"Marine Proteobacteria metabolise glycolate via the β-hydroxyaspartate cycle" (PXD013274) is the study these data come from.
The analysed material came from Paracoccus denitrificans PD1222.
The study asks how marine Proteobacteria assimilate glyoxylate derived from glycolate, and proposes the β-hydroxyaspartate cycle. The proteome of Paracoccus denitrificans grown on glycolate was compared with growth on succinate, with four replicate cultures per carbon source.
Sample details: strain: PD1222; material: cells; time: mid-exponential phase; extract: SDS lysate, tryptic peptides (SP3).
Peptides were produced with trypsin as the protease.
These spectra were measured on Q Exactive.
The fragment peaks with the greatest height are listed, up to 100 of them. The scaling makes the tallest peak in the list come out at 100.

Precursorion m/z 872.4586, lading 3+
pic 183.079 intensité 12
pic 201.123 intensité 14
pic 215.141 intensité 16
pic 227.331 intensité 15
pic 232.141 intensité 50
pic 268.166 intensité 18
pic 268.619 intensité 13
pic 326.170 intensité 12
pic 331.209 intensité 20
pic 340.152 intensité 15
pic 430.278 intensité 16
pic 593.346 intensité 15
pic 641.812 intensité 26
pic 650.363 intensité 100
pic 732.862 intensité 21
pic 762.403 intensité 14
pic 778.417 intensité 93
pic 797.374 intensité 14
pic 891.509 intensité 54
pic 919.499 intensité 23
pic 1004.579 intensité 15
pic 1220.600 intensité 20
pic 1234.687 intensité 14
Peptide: TGELLGAHM[+15.9949]VGAEVTELIQGYVVGR (0.90)
Elemental formula: C114H187N31O37S | Cleavages seen: 10 of 24 | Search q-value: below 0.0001 | Measured neutral mass: 2614.354 Da | Stretches of unproven order: T1-E13, T15-E16, G24-R25
Annotation: internal-VT 201.123; y(2) 232.141; y(3) 331.209; y(4) 430.278; y(5) 593.346; b(13)(2+) 641.812; y(6) 650.363; b(15)-18(2+) 732.862; y(7) 778.417; b(16)-18(2+) 797.374; y(8) 891.509; y(9) 1004.579; y(11) 1234.687